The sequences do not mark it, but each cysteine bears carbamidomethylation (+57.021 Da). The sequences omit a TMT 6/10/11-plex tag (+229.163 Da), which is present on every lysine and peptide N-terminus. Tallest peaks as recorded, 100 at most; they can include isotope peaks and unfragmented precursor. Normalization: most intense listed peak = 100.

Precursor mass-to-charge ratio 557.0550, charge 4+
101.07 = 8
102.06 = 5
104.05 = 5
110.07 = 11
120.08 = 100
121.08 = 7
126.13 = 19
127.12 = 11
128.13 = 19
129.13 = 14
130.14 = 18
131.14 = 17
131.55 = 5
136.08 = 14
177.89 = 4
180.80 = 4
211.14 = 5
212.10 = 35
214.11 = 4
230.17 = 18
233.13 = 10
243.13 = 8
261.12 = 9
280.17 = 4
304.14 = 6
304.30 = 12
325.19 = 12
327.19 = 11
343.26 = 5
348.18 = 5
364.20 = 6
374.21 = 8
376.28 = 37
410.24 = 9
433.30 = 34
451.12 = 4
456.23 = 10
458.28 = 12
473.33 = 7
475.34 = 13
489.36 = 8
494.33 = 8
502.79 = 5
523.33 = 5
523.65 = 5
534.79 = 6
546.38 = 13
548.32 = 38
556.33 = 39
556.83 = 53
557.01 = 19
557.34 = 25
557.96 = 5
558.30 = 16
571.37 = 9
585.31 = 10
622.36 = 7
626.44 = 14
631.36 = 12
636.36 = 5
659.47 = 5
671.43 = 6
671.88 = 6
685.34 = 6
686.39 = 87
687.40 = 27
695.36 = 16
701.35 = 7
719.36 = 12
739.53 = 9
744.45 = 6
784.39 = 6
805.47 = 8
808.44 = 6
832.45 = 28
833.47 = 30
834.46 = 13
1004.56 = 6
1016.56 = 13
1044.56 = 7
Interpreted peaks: 376.28 (y1+); 433.30 (y2+); 548.32 (y3+); 695.36 (y4+); 348.18 (y4++); 808.44 (y5+); 534.79 (y7++); 343.26 (b1+); 458.28 (b2+); 571.37 (b3+); 686.39 (b4+); 833.47 (b5+); 1044.56 (b7+); 631.36 (y4-CH4SO+); 744.45 (y5-CH4SO+); 1004.56 (y7-CH4SO+); 502.79 (y7-CH4SO++); 805.47 (a5+); 1016.56 (a7+); 212.10 (internal-PN); 233.13 (internal-PY-CO); 261.12 (internal-PY); 325.19 (internal-PNL); 374.21 (internal-LPY); 585.31 (internal-PNLPY); 104.05 (immonium M); 120.08 (immonium F); 136.08 (immonium Y); 230.17 (tag ion); 126.13 (reporter ion); 127.12 (reporter ion); 128.13 (reporter ion); 129.13 (reporter ion); 130.14 (reporter ion); 131.14 (reporter ion); 121.08 (immonium F M+1); 687.40 (b4+ M+1); 834.46 (b5+ M+1)
Hits:
  LDLDFPNLPYLM(+15.99)DGK: very strong, 99%
Molecular formula: C97[13C]8H163N19[15N]2O29S
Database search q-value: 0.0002
Protein: Glutathione S-transferase Mu 5 (Gstm5, Q9Z1B2)
Location: 57-71
Observed mass: 2224.191 Da

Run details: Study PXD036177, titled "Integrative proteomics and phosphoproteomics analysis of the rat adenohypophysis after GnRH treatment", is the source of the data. Organism: Rattus norvegicus. Digestion protease: trypsin. Instrument: Q Exactive HF, HCD.